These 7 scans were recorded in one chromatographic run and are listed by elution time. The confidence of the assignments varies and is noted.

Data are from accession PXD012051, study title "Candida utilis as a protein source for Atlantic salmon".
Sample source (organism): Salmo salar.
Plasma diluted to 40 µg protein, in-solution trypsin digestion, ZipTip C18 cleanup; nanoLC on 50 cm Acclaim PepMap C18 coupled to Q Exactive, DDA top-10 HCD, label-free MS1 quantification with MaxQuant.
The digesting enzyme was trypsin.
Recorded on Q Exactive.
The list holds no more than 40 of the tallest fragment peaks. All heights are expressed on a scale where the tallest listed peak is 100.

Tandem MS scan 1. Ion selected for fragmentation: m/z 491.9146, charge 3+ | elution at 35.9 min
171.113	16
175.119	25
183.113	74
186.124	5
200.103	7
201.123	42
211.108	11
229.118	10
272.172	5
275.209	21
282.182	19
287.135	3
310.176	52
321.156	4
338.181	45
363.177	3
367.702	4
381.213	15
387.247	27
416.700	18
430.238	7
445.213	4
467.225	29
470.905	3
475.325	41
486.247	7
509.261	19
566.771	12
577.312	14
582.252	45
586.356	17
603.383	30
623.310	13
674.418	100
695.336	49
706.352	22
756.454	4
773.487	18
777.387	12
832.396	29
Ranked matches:
1) EVLDK[Carbamidomethyl]HIDEYR	0.75
2) something unlisted	0.25
Fragment matches:
| m/z | ion |
|---|---|
| 175.12 | y1 |
| 201.12 | a2 |
| 211.11 | b2-H2O |
| 229.12 | b2 |
| 321.16 | y2-NH3 |
| 338.18 | y2 |
| 416.70 | y6++ |
| 467.23 | y3 |
| 486.25 | precursor-NH3+++ |
| 509.26 | y7++ |
| 566.77 | y8++ |
| 582.25 | y4 |
| 623.31 | y9++ |
| 695.34 | y5 |
| 832.40 | y6 |

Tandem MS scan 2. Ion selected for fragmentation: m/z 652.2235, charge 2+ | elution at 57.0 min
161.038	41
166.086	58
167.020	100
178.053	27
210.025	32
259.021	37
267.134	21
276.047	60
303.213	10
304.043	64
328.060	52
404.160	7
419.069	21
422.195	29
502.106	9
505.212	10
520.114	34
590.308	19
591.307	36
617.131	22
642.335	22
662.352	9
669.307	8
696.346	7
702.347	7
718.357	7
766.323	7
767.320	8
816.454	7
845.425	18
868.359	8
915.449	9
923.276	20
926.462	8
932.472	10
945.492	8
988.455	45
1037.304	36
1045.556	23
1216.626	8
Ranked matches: no reliable match

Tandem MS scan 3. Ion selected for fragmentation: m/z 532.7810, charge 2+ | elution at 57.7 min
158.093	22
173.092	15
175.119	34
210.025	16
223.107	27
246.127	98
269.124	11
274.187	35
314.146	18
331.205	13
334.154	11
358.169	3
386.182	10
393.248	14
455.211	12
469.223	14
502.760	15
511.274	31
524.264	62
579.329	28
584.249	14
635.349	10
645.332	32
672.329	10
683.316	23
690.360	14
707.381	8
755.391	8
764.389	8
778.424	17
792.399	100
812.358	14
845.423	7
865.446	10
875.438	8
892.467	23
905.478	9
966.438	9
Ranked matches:
1) ATNAQWFVK	0.99
Bonds covered: 5 of 8
Fragment matches:
| m/z | ion |
|---|---|
| 173.09 | b2 |
| 269.12 | b3-H2O |
| 314.15 | int(NAQ) |
| 358.17 | b4 |
| 386.18 | int(AQW) |
| 393.25 | y3 |
| 524.26 | precursor-NH3++ |
| 579.33 | y4 |
| 690.36 | y5-NH3 |
| 707.38 | y5 |
| 778.42 | y6 |
| 875.44 | y7-NH3 |
| 892.47 | y7 |

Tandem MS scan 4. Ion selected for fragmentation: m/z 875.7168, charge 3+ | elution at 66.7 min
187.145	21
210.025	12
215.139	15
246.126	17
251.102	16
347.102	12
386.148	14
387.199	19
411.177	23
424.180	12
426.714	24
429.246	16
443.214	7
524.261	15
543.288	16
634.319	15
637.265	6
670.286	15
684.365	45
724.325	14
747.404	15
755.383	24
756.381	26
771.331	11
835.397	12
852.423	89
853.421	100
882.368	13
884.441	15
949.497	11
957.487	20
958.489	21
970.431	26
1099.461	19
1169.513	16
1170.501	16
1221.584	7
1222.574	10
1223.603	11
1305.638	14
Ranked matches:
1) KGYGEVLTTC[Carbamidomethyl]C[Carbamidomethyl]GEAEAQTC[Carbamidomethyl]FDTK	0.90
Bonds covered: 8 of 22
Fragment matches:
| m/z | ion |
|---|---|
| 634.32 | b6 |
| 670.29 | y5 |
| 747.40 | b7 |
| 771.33 | y6 |
| 882.37 | y7-NH3 |
| 949.50 | b9 |
| 970.43 | y8 |
| 1099.46 | y9 |
| 1170.50 | y10 |

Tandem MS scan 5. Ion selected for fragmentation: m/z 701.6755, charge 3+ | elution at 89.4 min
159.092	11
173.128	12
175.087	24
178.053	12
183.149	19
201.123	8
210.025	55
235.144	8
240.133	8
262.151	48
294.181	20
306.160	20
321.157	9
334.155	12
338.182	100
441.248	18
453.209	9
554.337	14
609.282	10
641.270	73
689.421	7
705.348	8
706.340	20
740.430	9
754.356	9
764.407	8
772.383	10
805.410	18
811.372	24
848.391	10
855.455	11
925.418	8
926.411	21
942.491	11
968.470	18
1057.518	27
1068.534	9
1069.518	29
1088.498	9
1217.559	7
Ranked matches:
1) LMVHFKEGDGTTSEYIM[Oxidation]K picked at isotope +1	0.40
2) something unlisted	0.60
Fragment matches:
| m/z | ion |
|---|---|
| 609.28 | y11++ |
| 811.37 | y14++ |
| 848.39 | b15++ |
| 942.49 | b8 |
| 1057.52 | b9 |
| 1217.56 | y11 |

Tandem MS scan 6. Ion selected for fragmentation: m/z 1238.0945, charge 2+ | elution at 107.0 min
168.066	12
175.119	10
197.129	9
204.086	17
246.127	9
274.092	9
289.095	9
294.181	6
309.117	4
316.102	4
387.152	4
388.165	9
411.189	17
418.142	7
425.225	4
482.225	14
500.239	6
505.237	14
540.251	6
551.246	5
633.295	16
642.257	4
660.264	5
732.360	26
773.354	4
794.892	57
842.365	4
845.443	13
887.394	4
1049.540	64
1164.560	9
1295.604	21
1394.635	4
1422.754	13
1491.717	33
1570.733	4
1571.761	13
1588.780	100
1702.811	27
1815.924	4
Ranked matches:
1) EIEGAC[Carbamidomethyl]INPPVMN[Deamidated]GFIVQSNER	0.90
Bonds covered: 13 of 21
Fragment matches:
| m/z | ion |
|---|---|
| 175.12 | y1 |
| 197.13 | int(PV) |
| 289.10 | int(GAC[Carbamidomethyl]) |
| 294.18 | int(PPV) |
| 388.17 | int(C[Carbamidomethyl]IN) |
| 411.19 | b4-H2O |
| 425.23 | int(PPVM) |
| 482.23 | b5-H2O |
| 500.24 | b5 |
| 505.24 | y4 |
| 540.25 | int(PPVMN[Deamidated]) |
| 633.30 | y5 |
| 642.26 | b6-H2O |
| 660.26 | b6 |
| 732.36 | y6 |
| 773.35 | b7 |
| 794.89 | y14++ |
| 845.44 | y7 |
| 887.39 | b8 |
| 1049.54 | y9 |
| 1164.56 | y10 |
| 1295.60 | y11 |
| 1491.72 | y13 |
| 1571.76 | y14-NH3 |
| 1588.78 | y14 |
| 1702.81 | y15 |
| 1815.92 | y16 |

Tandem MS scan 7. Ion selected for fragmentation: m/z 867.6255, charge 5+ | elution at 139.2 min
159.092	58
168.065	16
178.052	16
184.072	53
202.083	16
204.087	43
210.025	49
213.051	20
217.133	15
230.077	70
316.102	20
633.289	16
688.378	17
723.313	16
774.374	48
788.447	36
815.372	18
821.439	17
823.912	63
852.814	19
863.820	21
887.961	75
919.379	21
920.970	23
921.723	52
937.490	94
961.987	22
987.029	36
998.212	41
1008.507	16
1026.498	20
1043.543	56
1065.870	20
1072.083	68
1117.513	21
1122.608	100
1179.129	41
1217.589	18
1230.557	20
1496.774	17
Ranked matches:
1) NDDGSYGAWTHHPTSYWLTGLVVKVMSLVAERENAGGGEK picked at isotope +2	0.90
Bonds covered: 11 of 39
Protein's organism: Salmo salar
Fragment matches:
| m/z | ion |
|---|---|
| 159.09 | Imm-W |
| 202.08 | a2 |
| 213.05 | b2-NH3 |
| 230.08 | b2 |
| 774.37 | y15++ |
| 823.91 | y16++ |
| 863.82 | precursor-NH3^5 |
| 887.96 | y17++ |
| 937.49 | y18++ |
| 987.03 | y19++ |
| 1043.54 | y29+++ |
| 1072.08 | y21++ |
| 1117.51 | y11 |
| 1122.61 | y22++ |
| 1179.13 | y23++ |